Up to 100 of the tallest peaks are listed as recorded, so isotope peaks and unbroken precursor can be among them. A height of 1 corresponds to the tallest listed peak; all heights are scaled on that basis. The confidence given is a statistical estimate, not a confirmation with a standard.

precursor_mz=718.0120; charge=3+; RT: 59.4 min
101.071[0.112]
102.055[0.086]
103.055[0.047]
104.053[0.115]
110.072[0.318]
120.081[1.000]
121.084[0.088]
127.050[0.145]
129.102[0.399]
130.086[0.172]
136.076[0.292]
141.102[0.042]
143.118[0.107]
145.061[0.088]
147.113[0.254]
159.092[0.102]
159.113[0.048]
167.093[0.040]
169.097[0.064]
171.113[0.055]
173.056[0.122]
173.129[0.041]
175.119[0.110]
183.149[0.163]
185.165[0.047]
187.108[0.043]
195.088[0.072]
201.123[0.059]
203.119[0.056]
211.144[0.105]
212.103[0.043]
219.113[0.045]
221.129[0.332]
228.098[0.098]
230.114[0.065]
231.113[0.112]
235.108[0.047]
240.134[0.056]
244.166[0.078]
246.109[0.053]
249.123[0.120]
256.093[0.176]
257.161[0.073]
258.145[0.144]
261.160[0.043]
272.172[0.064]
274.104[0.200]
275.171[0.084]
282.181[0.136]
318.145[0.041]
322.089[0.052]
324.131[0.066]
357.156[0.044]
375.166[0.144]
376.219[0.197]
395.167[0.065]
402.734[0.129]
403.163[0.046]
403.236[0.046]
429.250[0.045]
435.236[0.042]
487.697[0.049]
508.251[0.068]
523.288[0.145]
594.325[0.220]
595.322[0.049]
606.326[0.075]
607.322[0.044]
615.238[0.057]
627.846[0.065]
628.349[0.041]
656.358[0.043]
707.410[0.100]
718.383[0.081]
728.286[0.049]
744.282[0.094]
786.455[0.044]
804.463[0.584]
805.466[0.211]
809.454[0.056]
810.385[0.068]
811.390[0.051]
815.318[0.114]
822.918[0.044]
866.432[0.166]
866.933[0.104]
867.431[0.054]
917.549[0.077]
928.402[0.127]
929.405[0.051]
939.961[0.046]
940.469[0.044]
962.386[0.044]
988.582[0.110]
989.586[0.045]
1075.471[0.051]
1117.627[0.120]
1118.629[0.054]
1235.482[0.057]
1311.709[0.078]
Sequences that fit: {"GDTFSCMVGHEALPLAFTQK": "99%"}
Calculated monoisotopic mass: 2151.0129 Da
Observed mass: 2151.014 Da
Peak annotations:
101.071  Imm-Q
102.055  Imm-E
104.053  Imm-M
110.072  Imm-H
120.081  Imm-F
121.084  Imm-F 13C
129.102  y1-H2O
130.086  y1-NH3
145.061  a2
147.113  y1
167.093  int GH-CO
173.056  b2
183.149  int LP-CO
195.088  int GH
211.144  int LP
212.103  int TQ-H2O
219.113  int AF
221.129  int TF-CO
230.114  int TQ
231.113  int TF-H2O
235.108  int FS
246.109  a3
249.123  int TF
256.093  b3-H2O
257.161  y2-H2O
258.145  y2-NH3
274.104  b3
275.171  y2
282.181  int ALP
322.089  int SCM
324.131  int GHE
376.219  y3
395.167  int GHEA
402.734  y7++
403.163  b4-H2O
403.236  y7++ 13C
429.250  int PLAF
523.288  y4
594.325  y5
627.846  y11++
628.349  y11++ 13C
656.358  y12++
707.410  y6
786.455  y7-H2O
804.463  y7
805.466  y7 13C
822.918  y15++
866.432  y16++
866.933  y16++ 13C
867.431  y16++ 13C2
917.549  y8
939.961  y17++
940.469  y17++ 13C
988.582  y9
989.586  y9 13C
1117.627  y10
1118.629  y10 13C
1235.482  b12
1311.709  y12

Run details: The study covers Homo sapiens and Mycobacterium tuberculosis H37Rv. Sample conditions: material: exhaled breath condensate; extract: total protein, trypsin digest. Proteins were subjected to digestion with trypsin. Acquisition was done on Q Exactive HF-X.